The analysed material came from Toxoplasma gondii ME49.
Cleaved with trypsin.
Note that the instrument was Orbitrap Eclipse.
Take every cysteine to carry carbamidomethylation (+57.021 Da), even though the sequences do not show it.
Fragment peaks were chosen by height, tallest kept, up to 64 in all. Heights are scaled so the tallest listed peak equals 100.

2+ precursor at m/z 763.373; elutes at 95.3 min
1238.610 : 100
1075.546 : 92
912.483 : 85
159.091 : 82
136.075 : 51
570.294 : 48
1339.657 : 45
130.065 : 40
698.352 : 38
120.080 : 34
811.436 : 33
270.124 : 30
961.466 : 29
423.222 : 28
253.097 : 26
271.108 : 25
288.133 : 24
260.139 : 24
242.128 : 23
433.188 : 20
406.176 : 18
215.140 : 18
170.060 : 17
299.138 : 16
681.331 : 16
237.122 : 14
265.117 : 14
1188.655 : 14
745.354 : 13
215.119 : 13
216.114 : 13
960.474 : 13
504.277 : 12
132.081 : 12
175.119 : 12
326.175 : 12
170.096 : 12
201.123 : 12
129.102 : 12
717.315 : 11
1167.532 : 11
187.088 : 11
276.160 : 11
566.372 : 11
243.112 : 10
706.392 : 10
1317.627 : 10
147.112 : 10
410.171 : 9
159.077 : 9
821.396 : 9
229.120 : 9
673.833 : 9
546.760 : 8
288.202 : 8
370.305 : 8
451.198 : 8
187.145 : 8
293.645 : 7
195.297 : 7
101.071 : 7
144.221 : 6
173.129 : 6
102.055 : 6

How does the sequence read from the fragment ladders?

Neutral mass 1524.731 Da (precursor m/z 763.373, 2+).

The y-ion series, read from the C-terminus, with a start of 19.018 (water plus a proton):
y1 147.112: +128.094 = K
y3 423.222: +276.110 = a gap that could be E + F
y4 570.294: +147.072 = F
y5 698.352: +128.058 = Q
y6 811.436: +113.084 = L/I
y7 912.483: +101.047 = T
y8 1075.546: +163.063 = Y
y9 1238.610: +163.064 = Y
y10 1339.657: +101.047 = T
Between the last y ion and the whole peptide (MH+): 186.08 = W

Stepping through the b ions from the N-terminus, beginning from a proton (1.007):
b2 288.133: +287.126 = a gap that could be M + R, or T + W
b3 451.198: +163.065 = Y

That gives WTYYTLQF[276.110]K; these steps do not settle the rest. Read L as L or I.

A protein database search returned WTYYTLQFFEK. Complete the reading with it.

FE accounts for the 276.110 gap (calc. 276.111).
The peptide's calculated mass is 1524.729 Da.

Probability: 0.99
Labelled peaks: 147.11 -> y1, 423.22 -> y3, 570.29 -> y4, 698.35 -> y5, 811.44 -> y6, 912.48 -> y7, 1075.55 -> y8, 1238.61 -> y9, 1339.66 -> y10, 288.13 -> b2, 451.20 -> b3, 129.10 -> y1-H2O, 681.33 -> y5-NH3, 270.12 -> b2-H2O, 433.19 -> b3-H2O, 260.14 -> a2, 187.15 -> internal TL-CO, 215.14 -> internal TL, 237.12 -> internal TY-CO, 265.12 -> internal TY, 101.07 -> imm Q, 102.06 -> imm E, 120.08 -> imm F, 136.08 -> imm Y, 159.09 -> imm W